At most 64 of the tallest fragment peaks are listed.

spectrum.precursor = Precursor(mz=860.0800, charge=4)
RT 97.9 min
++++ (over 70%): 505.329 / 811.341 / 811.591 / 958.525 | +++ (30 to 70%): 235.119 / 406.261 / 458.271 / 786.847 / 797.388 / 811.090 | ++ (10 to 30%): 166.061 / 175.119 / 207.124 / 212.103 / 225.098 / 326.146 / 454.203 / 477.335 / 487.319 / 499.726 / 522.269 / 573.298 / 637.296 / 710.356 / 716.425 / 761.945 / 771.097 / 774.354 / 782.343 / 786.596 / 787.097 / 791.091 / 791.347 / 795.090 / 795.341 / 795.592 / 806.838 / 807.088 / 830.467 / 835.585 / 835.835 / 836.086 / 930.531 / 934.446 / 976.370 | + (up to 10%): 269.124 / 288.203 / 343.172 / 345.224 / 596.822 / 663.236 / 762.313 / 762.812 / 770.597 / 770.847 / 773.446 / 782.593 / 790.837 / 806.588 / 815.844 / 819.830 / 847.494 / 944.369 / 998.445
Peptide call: (tmtpro)-TVPNGGQPHS(ph)EDDS(ph)S(ph)EEEHSHDSM(ox)IR
Est. probability: 85%
Runners-up: something else - 15%
Chemical formula: C122[13C]7H201N38[15N]2O62P3S; Bonds covered: 13 of 25; Protein match: REST corepressor 2 (RCOR2, Q8IZ40); Location: 22-47; Precursor neutral mass: 3436.291 Da; Order not fixed by the main ion series: P3-N4, P8-H9, S10-E18, H19-S20, S23-M24
Identified fragments: 505.33: b2, 958.53: b7, 406.26: b1, 797.39: y7-64, 458.27: y4-64, 175.12: y1, 830.47: b6, 710.36: y6-64, 835.84: p-98^4+ 13C, 522.27: y4, 836.09: p-98^4+ 13C2, 774.35: y6, 573.30: y5-64, 930.53: a7, 716.43: b4, 487.32: b2-18, 477.34: a2, 637.30: y5, 499.73: y8^2+, 835.59: p-98^4+, 326.15: internal PNGG, 454.20: internal PNGGQ, 934.45: y8-64, 596.82: b9^2+, 288.20: y2, 269.12: internal PNG, 773.45: b5, 998.45: y8

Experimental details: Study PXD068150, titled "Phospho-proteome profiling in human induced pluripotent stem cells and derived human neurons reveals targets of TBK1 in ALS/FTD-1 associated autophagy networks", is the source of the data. This one is from Homo sapiens. Recorded for this sample: method: TMTpro 18-plex, Orbitrap HCD MS2. Cleaved with trypsin. Ions fragmented via HCD.